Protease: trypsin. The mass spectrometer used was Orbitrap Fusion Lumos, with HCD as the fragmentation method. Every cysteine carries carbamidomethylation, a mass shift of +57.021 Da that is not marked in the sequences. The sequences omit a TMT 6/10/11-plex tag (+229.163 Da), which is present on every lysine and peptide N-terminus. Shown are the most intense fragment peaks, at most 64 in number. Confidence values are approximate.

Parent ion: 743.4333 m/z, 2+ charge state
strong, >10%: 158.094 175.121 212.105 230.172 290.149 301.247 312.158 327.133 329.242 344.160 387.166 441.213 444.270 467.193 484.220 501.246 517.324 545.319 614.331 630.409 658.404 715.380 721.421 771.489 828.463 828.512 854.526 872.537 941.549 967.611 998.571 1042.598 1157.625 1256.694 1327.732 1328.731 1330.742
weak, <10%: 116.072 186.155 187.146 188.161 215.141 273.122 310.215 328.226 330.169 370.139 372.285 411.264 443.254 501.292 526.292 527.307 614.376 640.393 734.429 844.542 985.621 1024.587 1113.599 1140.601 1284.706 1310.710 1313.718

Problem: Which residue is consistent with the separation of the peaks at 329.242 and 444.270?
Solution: It works out to 115.028, which fits aspartate (D) (residue mass 115.027).

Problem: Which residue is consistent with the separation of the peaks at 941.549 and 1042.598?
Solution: A difference of 101.049 is observed; it matches threonine (T), residue mass 101.048.

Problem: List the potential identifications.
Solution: VDTLITIPNDR
Confidence: near certain, 99%

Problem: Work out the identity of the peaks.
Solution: intact tag 230.172, y1 175.121, b4 658.404, b2 444.270, y9 1042.598, y4-NH3 484.220, b5 771.489, b6-H2O 854.526, y4 501.246, b3 545.319, b6 872.537, y10 1157.625, a1 301.247, b1 329.242, y6 715.380, a4 630.409, internal PN 212.105, internal PND 327.133, y7 828.463, y3-NH3 387.166, y8 941.549, b7-H2O 967.611, y5 614.331, a3 517.324, y2 290.149, y1-NH3 158.094, internal DTL-H2O 312.158, b4-H2O 640.393, internal TL 215.141, b7 985.621, y2-NH3 273.122, internal DTL 330.169, prec-H2O++ 734.429, b3-H2O 527.307, internal TL-CO 187.146, a6 844.542, internal TLI 328.226, internal TLI-H2O 310.215, y9-H2O 1024.587, internal DTLI 443.254, y10-NH3 1140.601